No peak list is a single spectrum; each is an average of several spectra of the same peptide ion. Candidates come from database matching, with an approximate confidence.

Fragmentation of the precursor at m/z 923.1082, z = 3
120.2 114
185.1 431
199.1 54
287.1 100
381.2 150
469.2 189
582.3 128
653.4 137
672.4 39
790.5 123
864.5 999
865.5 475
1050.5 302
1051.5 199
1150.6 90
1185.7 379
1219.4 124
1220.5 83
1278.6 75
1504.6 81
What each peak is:
y8: 864.5
y8 13C: 865.5
b2: 185.1
y10: 1050.5
y10 13C: 1051.5
b4-H2O: 381.2
y22^3: 790.5
y12: 1278.6
Leading candidate: AITLPGQ[Deamidated]GEIMDMMEVADPDAVHAVR
Confidence: low

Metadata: This one is from Zea mays. Fragmentation used: HCD. Fragment masses are of low resolution, good to about 0.5 m/z.